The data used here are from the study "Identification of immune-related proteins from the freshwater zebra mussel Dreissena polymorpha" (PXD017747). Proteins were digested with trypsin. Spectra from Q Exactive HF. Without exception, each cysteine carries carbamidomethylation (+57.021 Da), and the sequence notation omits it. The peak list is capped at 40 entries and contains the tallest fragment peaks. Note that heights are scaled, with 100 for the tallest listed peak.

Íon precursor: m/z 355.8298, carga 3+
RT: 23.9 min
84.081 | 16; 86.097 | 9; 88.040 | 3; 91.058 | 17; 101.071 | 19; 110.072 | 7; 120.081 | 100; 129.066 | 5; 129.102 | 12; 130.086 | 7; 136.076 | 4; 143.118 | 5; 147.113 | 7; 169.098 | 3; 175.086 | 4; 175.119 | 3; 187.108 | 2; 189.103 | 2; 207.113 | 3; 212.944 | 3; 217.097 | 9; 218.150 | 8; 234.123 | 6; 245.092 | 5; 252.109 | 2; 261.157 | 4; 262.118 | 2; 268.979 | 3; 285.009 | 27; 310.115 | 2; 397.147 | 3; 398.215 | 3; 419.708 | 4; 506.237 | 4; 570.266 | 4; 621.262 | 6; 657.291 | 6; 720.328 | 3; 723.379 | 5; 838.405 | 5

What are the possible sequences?
FNFSGDHNK
Estimated probability: 0.95

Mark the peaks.
K-NH3 immonium (84.081), D immonium (88.040), H immonium (110.072), F immonium (120.081), y1-H2O (129.102), y1-NH3 (130.086), y1 (147.113), a2 (234.123), b2-NH3 (245.092), internal-HN (252.109), y2 (261.157), b2 (262.118), internal-GDH (310.115), internal-SGDH (397.147), y3 (398.215), y5 (570.266), y6 (657.291)

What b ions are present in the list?
b2.